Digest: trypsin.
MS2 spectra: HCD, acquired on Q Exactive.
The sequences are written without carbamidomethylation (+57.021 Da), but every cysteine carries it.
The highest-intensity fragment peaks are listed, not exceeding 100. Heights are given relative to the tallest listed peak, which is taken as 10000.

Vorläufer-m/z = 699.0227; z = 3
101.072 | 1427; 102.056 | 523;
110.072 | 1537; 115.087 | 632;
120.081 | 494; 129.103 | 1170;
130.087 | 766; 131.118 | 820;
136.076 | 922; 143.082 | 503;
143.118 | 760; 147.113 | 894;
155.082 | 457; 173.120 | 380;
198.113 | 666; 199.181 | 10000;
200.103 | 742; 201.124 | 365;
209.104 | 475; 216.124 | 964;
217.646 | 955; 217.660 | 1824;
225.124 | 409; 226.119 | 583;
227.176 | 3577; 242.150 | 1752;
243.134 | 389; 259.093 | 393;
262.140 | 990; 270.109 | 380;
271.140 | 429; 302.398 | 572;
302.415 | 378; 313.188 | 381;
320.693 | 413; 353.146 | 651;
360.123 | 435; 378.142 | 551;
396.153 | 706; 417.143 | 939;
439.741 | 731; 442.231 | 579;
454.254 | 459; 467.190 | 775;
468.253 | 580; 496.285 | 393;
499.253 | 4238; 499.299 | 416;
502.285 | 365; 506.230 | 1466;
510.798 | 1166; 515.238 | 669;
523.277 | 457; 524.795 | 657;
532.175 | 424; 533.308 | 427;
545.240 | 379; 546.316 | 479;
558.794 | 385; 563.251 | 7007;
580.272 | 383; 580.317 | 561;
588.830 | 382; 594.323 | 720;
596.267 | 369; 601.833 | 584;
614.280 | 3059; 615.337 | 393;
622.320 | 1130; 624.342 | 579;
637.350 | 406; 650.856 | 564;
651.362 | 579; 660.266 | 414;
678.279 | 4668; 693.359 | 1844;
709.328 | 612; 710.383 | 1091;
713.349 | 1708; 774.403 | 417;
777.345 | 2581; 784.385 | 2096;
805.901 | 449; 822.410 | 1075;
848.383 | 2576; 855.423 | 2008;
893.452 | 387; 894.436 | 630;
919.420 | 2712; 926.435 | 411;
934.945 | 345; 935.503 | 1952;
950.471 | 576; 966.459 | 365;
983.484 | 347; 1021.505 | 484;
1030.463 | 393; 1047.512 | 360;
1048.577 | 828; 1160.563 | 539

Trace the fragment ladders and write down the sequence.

The 3+ precursor ion, m/z 699.0227, has neutral mass 2094.046 Da.

With water plus a proton (19.018) as the starting point, the y ladder from the C-terminus reads:
y1 147.113: +128.095 = K
y2 262.140: +115.027 = D
y4 506.230: +244.090 = a gap that fits M(+15.99) + P (order open)
y5 563.251: +57.021 = G
y6 678.279: +115.028 = D
y7 777.345: +99.066 = V
y8 848.383: +71.038 = A
y9 919.420: +71.037 = A
y11 1160.563: +241.143 = a gap that fits L/I + Q (order open)
Gap from the last y ion to MH+: 934.49 = a gap that this step does not resolve

With a proton (1.007) as the starting point, the b ladder from the N-terminus reads:
b2 227.176: +226.169 = maybe L/I + L/I
b? 622.320: +395.144 = a gap that this step does not resolve
b? 693.359: +71.039 = A
b? 935.503: +242.144 = a gap that fits E + L/I, or K + N (order open)
b? 1048.577: +113.074 = L/I

The complement of y 919.420 lies 128.06 from b 1048.577: Q

Partial sequence: {226.169}{395.144}A{242.144}LQAAVDG{244.090}DK. Each L may be isoleucine.

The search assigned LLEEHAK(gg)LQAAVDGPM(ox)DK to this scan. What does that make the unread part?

Gap 226.169 -> LL (226.168)
Gap 395.144 -> EEH (395.144)
Gap 242.144 -> K(gg) (242.138)
Gap 244.090 -> PM(ox) (244.088)
The whole peptide comes to 2094.042 Da, against 2094.046 measured.

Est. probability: 99%
Explained peaks: 101.072 [Q immonium], 102.056 [E immonium], 110.072 [H immonium], 115.087 [int(AA-CO)], 129.103 [y1-H2O+], 130.087 [y1-NH3+], 143.082 [int(AA)], 147.113 [y1+], 155.082 [int(GP)], 199.181 [a2+], 200.103 [int(QA)], 209.104 [int(HA)], 225.124 [int(LE-H2O)], 227.176 [b2+], 242.150 [int(LQ)], 243.134 [int(LE)], 259.093 [int(EE)], 262.140 [y2+], 270.109 [int(DGP)], 271.140 [int(QAA)], 313.188 [int(LQA)], 360.123 [int(PM(ox)D)], 378.142 [int(EEH-H2O)], 396.153 [int(EEH)], 417.143 [int(DGPM(ox))], 442.231 [y4-CH4SO+], 467.190 [int(EEHA)], 468.253 [b7++], 499.253 [y5-CH4SO+], 506.230 [y4+], 515.238 [y10-H2O++], 524.795 [b8++], 545.240 [y5-H2O+], 563.251 [y5+], 580.317 [b9-NH3++], 588.830 [b9++], 594.323 [a5+], 614.280 [y6-CH4SO+], 615.337 [b10-H2O++], 622.320 [b5+], 624.342 [b10++], 650.856 [b11-H2O++], 651.362 [b11-H2O++ isotope], 660.266 [y6-H2O+], 678.279 [y6+], 693.359 [b6+], 713.349 [y7-CH4SO+], 777.345 [y7+], 784.385 [y8-CH4SO+], 805.901 [y14++], 848.383 [y8+], 855.423 [y9-CH4SO+], 919.420 [y9+], 926.435 [y16-NH3++], 934.945 [y16++], 935.503 [b7+], 966.459 [b17-NH3++], 983.484 [y10-CH4SO+], 1030.463 [y10-NH3+], 1048.577 [b8+], 1160.563 [y11+]